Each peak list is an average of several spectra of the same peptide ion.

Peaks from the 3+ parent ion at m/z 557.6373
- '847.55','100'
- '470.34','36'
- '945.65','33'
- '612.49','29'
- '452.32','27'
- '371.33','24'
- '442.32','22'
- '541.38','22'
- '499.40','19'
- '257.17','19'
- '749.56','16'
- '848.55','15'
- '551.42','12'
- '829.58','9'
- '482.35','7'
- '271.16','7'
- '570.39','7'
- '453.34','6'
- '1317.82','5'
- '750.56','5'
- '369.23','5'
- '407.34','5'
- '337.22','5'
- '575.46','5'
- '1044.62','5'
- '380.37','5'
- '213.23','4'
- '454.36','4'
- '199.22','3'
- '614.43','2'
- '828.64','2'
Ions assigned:
y3	371.33
y4	499.40
y5	612.49
y6	749.56
y8	945.65
y12	1317.82
b4	257.17
y4-NH3	482.35
y7-H2O	828.64
y7-NH3	829.58
b5-NH3	337.22
y6+i	750.56
Candidate sequences:
1. GAGAPGDSLVPHLQPVR (confidence 90%)
Mods: none
Formula: C73H119N23O22
Theoretical neutral mass: 1669.8900 Da
Intensity explained: 37%
Residues whose order the peaks leave open: G1-A4, G6-L9, V10-P11, P15-R17

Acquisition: Source organism: Zea mays. Acquired with HCD fragmentation. Fragment masses are of low resolution, good to about 0.5 m/z.